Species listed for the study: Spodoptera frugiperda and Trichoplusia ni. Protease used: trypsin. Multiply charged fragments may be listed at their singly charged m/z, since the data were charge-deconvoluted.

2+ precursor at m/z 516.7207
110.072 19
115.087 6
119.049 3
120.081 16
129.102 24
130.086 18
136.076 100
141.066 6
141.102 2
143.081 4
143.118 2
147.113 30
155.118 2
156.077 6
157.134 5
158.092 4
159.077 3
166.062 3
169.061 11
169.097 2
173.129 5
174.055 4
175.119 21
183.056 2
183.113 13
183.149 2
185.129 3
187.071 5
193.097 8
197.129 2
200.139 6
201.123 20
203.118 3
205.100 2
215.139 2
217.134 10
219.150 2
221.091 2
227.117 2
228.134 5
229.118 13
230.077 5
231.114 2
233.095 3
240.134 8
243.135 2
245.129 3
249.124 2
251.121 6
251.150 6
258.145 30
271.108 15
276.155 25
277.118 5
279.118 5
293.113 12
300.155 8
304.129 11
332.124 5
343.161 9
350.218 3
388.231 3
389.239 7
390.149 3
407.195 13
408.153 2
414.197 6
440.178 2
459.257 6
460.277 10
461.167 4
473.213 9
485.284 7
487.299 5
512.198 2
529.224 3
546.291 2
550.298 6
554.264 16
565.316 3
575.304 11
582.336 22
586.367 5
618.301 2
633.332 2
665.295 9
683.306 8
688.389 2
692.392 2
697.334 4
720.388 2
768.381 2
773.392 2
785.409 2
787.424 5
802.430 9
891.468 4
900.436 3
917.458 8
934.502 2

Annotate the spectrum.
136.076 is immonium Y | 147.113 is y1 | 258.145 is y2-18 | 276.155 is y2 | 129.102 is y1-18 | 130.086 is y1-17 | 120.081 is immonium F | 554.264 is y4 | 407.195 is y3 | 169.061 is b2-18 | 665.295 is y5-18 | 683.306 is y5 | 332.124 is b3-18 | 187.071 is b2 | 461.167 is b4-18 | 159.077 is a2 | 440.178 is YEF internal

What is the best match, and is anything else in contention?
EGYEFMEK
Reliability: very high

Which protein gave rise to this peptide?
Glutathione S-transferase 1 (LOC118277778, A0A9R0ER84, Spodoptera frugiperda), residues 136 to 143 (not unique: other genes encoding it, 2).